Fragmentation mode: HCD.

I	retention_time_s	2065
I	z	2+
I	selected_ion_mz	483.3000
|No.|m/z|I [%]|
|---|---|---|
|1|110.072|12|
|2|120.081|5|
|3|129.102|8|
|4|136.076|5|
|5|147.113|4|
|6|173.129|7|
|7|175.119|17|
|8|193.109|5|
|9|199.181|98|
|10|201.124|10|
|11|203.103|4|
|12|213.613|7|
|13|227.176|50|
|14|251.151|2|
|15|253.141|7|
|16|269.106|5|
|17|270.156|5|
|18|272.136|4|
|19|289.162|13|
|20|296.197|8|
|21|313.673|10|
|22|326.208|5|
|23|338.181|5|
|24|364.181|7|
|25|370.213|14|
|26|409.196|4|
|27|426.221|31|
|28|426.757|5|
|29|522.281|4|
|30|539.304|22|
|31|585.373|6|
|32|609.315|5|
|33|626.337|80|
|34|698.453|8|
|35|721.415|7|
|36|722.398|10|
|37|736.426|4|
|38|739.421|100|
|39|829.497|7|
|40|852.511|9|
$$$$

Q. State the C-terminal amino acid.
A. Residue: arginine (R).

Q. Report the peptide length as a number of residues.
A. Residues: 8.

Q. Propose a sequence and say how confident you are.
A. LLLSLHNR (near certain)

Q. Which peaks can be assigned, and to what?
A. y1 at 175.12; y2 at 289.16; y3 at 426.22; y4 at 539.30; y4^2+ at 270.16; y5 at 626.34; y5^2+ at 313.67; y6 at 739.42; y6^2+ at 370.21; y7 at 852.51; y7^2+ at 426.76; b2 at 227.18; y2-NH3 at 272.14; y3-NH3 at 409.20; y4-NH3 at 522.28; y5-NH3 at 609.32; y6-H2O at 721.42; y6-NH3 at 722.40; a2 at 199.18; internal LS-CO at 173.13; internal LS at 201.12; internal LH at 251.15; internal SLH at 338.18; imm(H) at 110.07